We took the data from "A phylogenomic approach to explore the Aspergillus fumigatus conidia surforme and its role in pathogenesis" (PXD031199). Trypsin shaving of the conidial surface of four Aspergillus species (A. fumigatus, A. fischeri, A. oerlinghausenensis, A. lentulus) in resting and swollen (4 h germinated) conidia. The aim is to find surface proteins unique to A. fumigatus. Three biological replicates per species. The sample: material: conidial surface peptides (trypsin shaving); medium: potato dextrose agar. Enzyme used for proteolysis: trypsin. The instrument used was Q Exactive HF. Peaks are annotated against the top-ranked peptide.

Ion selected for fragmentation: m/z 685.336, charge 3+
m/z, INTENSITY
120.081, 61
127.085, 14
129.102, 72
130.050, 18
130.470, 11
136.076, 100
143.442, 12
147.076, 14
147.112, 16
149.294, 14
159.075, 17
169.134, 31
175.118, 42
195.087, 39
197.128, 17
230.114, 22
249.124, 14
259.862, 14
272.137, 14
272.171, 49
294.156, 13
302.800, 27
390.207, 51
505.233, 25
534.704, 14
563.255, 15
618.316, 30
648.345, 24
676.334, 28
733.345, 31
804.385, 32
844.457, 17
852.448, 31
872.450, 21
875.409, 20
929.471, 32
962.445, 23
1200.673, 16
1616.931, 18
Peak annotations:
y1	175.118
y3	390.207
y4	505.233
y5	618.316
y6	733.345
y7	804.385
y8	875.409
y9	962.445
b4	563.255
b5	676.334
b7	872.450
b8	929.471
y2-NH3	272.137
a5	648.345
a7	844.457
internal-SA	159.075
internal-PV-CO	169.134
internal-PV	197.128
internal-SAA	230.114
imm(Y)	136.076
Sequences that fit:
1) NYREIPVGYSAADIDTNR (0.99)
Modified residues: none
Calculated mass: 2052.9865 Da
Backbone bonds with an ion: 12 of 17
Neutral mass: 2052.986 Da